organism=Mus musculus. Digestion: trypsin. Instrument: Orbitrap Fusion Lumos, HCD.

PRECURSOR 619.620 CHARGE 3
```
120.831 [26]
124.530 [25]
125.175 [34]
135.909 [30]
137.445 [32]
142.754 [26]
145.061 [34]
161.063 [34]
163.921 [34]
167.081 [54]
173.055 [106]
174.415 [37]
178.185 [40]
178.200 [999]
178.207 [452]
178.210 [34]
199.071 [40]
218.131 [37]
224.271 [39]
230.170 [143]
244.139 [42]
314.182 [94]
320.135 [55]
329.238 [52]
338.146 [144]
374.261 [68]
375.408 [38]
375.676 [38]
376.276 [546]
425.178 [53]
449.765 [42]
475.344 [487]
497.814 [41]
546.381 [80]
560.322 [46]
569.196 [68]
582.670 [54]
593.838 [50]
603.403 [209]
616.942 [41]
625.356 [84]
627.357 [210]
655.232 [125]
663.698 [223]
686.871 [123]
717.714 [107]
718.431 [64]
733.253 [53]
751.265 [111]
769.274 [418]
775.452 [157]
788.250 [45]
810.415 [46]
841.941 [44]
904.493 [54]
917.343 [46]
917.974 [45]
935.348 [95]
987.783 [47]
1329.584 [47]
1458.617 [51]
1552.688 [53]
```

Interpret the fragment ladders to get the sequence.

Taking the precursor at m/z 619.620 with its charge of 3+, we get a neutral mass of 1855.838 Da.

The y ladder begins at 19.018 (water plus a proton) and is read from the C-terminus:
y1 376.276: +357.258 = K(+229.16)
y2 475.344: +99.068 = V
y3 546.381: +71.037 = A
y4 603.403: +57.022 = G
y5 718.431: +115.028 = D
y6 775.452: +57.021 = G
y7 904.493: +129.041 = E
Interval from the last y ion to the full peptide (MH+): 952.35 = an unresolved gap

b ladder as read from the N-terminus, with a proton (1.007) as the base:
b(n) 338.146: +337.139 = an unresolved gap
b(n) 425.178: +87.032 = S
b(n) 655.232: +230.054 = perhaps D + D
b(n) 769.274: +114.042 = N

The complement of y 904.493 lies 184.09 from b 769.274: a gap that fits P + S (order open)

The steps fix [gap 337.139]S[gap 230.054]N[gap 184.09]EGDGAVK(tmt), where a mass stands for residues that they leave open.

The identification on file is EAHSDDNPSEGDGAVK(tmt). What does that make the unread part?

EAH weighs 337.139, for the gap of 337.139.
DD weighs 230.054, for the gap of 230.054.
PS weighs 184.085, for the gap of 184.09.
The whole peptide comes to 1855.839 Da, against 1855.838 measured.

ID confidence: high, 99%
Peaks accounted for:
m/z 230.170: cleaved tag
m/z 320.135: b3-18
m/z 338.146: b3
m/z 376.276: y1
m/z 425.178: b4
m/z 475.344: y2
m/z 546.381: y3
m/z 603.403: y4
m/z 655.232: b6
m/z 718.431: y5
m/z 751.265: b7-18
m/z 769.274: b7
m/z 775.452: y6
m/z 904.493: y7
m/z 935.348: b9-18